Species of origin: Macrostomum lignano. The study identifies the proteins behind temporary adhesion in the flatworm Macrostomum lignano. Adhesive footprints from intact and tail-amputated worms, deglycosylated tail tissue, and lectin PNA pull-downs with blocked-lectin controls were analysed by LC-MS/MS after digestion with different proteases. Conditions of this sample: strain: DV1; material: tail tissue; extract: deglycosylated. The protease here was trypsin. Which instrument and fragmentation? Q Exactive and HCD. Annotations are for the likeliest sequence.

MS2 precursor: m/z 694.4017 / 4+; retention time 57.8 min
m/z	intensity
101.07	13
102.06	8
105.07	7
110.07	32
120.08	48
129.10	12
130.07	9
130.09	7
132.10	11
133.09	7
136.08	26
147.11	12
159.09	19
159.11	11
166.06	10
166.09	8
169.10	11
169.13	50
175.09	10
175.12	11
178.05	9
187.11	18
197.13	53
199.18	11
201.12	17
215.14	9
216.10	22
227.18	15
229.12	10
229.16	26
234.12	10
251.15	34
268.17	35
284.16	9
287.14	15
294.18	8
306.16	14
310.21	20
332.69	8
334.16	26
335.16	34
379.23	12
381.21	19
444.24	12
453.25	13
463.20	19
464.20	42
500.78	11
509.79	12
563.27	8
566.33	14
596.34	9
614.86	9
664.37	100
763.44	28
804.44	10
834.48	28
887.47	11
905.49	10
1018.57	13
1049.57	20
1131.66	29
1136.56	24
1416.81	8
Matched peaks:
  147.11 y1
  294.18 y2
  381.21 y3
  284.16 y5^2
  664.37 y6
  332.69 y6^2
  763.44 y7
  834.48 y8
  1049.57 y10
  187.11 b2
  1416.81 b15
  129.10 y1-18
  130.09 y1-17
  169.10 b2-18
  268.17 b3-18
  159.11 a2
  287.14 int(SQA)
  310.21 int(PVI)
  596.34 int(PVISQA)
  101.07 immonium Q
  110.07 immonium H
  120.08 immonium F
Peptide candidates:
* VSVPVIGGHSGVTIIPVISQAVPSVSFK, probability 0.90
Molecular formula: C128H212N32O36
Calculated monoisotopic mass: 2773.5742 Da
Explained intensity: 40%
Cleavages seen: 10 of 27
Neutral mass: 2773.578 Da
Order not fixed by the main ion series: V1-S2, V3-I15, P16-I18, S19-Q20, S24-V25